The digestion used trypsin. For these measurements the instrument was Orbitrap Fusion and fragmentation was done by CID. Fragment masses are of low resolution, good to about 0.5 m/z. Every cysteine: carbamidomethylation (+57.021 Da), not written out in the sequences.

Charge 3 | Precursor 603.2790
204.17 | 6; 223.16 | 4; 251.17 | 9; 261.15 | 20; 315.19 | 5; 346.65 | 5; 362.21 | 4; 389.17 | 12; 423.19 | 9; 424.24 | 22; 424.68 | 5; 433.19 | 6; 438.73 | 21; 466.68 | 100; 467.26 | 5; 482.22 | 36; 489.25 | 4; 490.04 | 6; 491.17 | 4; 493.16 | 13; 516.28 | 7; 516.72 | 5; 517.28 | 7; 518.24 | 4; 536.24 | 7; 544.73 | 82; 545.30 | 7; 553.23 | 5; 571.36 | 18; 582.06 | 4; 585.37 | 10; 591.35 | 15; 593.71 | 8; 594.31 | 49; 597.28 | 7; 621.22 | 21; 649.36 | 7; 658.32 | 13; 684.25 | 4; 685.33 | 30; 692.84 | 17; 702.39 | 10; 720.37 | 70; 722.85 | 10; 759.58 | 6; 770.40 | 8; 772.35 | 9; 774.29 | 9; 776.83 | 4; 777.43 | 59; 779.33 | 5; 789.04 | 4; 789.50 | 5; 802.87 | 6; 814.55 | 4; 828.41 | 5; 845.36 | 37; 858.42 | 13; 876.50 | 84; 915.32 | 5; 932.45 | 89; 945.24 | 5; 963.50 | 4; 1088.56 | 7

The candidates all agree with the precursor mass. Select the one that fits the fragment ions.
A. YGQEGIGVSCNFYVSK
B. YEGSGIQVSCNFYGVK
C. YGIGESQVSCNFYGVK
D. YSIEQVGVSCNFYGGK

Answer: D
A count of matched b and y ions gives 0 for A, 2 for B, 1 for C and 23 for D.

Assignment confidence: firm, 99%
Assignments:
| m/z | ion |
|---|---|
| 204.17 | y2 |
| 223.16 | a2 |
| 251.17 | b2 |
| 261.15 | y3 |
| 389.17 | b7 2+ |
| 423.19 | y7 2+ |
| 424.24 | y4 |
| 438.73 | b8 2+ |
| 466.68 | y8 2+ |
| 482.22 | b9 2+ |
| 493.16 | b4 |
| 516.28 | y9 2+ |
| 544.73 | y10 2+ |
| 571.36 | y5 |
| 585.37 | y11-H2O 2+ |
| 594.31 | y11 2+ |
| 621.22 | b5 |
| 649.36 | y12-H2O 2+ |
| 658.32 | y12 2+ |
| 685.33 | y6 |
| 692.84 | b12 2+ |
| 702.39 | b6-H2O |
| 720.37 | b6 |
| 722.85 | y13 2+ |
| 770.40 | y14-H2O 2+ |
| 774.29 | b13 2+ |
| 777.43 | b7 |
| 779.33 | y14 2+ |
| 802.87 | b14 2+ |
| 828.41 | y7-NH3 |
| 845.36 | y7 |
| 858.42 | b8-H2O |
| 876.50 | b8 |
| 932.45 | y8 |
| 963.50 | b9 |
| 1088.56 | y10 |